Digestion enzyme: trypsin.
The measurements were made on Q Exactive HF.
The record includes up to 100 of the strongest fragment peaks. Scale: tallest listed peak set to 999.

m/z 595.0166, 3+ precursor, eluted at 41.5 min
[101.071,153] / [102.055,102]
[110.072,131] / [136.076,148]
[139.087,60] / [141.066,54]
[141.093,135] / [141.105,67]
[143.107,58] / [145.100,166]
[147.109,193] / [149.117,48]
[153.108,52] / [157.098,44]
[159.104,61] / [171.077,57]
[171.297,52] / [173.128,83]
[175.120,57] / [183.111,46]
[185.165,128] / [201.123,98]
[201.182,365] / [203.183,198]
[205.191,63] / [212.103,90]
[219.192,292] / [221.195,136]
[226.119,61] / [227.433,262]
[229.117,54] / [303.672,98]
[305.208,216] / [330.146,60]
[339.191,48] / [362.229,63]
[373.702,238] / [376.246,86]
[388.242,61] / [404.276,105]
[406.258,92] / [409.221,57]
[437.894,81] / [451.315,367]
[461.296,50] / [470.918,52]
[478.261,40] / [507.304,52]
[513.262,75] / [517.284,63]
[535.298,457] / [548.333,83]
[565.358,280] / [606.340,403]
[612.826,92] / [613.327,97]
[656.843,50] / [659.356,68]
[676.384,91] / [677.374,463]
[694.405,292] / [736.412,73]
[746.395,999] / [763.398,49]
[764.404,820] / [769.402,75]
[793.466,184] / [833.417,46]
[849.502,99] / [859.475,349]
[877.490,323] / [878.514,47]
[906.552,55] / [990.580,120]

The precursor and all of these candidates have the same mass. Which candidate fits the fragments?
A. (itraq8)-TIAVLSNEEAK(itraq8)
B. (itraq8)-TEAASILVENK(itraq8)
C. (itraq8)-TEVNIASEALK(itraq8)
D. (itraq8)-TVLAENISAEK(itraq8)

B = (itraq8)-TEAASILVENK(itraq8). The b and y ions that match come to 2 for A, 12 for B, 3 for C and 2 for D.

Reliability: 99%
Peak annotations:
746.395  b5-H2O
764.404  b5
677.374  b4
535.298  b2
606.340  b3
451.315  y1
859.475  b6-H2O
877.490  b6
694.405  y3
565.358  y2
793.466  y4
990.580  b7
102.055  Imm-E
201.123  int. SI
406.258  b1
676.384  y3-H2O
173.128  int. SI-CO
548.333  y2-NH3
736.412  a5
659.356  b4-H2O
517.284  b2-H2O
906.552  y5
229.117  int. VE
507.304  a2
339.191  y3-NH3²⁺
183.111  int. SI-H2O